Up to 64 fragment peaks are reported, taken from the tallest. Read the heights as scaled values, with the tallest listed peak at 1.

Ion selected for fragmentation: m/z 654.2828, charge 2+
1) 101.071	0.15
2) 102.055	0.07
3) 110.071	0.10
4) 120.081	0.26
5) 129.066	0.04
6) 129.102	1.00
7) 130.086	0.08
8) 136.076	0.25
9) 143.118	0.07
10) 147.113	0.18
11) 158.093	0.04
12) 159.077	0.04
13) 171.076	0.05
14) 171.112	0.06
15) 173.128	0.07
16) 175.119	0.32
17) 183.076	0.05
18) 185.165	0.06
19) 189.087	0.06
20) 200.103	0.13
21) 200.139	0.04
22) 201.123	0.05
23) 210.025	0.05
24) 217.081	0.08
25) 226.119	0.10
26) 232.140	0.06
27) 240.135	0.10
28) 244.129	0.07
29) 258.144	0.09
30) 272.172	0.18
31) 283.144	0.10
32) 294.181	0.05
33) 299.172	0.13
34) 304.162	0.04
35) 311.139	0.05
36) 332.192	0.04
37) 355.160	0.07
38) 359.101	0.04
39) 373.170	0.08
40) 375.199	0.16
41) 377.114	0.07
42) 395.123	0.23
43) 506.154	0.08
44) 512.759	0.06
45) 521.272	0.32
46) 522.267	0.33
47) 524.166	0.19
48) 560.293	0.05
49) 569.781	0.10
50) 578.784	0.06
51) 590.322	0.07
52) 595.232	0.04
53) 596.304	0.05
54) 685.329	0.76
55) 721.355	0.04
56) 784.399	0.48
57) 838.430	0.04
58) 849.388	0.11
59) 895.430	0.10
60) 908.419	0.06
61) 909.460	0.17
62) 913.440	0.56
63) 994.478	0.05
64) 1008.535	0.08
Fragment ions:
175.119  y1+
304.162  y2+
375.199  y3+
522.267  y4+
685.329  y5+
784.399  y6+
913.440  y7+
521.272  y8++
578.784  y9++
395.123  b3+
524.166  b4+
158.093  y1-NH3+
895.430  y7-H2O+
512.759  y8-NH3++
569.781  y9-H2O++
377.114  b3-H2O+
506.154  b4-H2O+
240.135  KE-H2O internal
244.129  DK internal
258.144  KE internal
283.144  YF-CO internal
311.139  YF internal
355.160  DKE-H2O internal
373.170  DKE internal
102.055  imm. E
120.081  imm. F
136.076  imm. Y
Potential peptides:
- C(+47.98)DKEVYFAER, 90%
PTMs: trioxidation on C1 | Chemical formula: C55H82N14O21S | Calculated monoisotopic mass: 1306.5500 Da | Precursor error: +0.8 ppm | Cleavages seen: 9 of 9 | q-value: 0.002 | Protein match: Cysteine-rich protein 1 (Crip1, P63254) | Position in protein: 7-16 | Species: Mus musculus | Observed mass: 1306.551 Da

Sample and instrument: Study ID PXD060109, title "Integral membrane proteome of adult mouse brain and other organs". Organism: Mus musculus. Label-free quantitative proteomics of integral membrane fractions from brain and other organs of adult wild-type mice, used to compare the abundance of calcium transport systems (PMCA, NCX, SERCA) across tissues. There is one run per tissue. The sample: genotype: wild type; material: spleen; extract: integral membrane fraction (carbonate-extracted); time: adult. Cleavage enzyme: trypsin.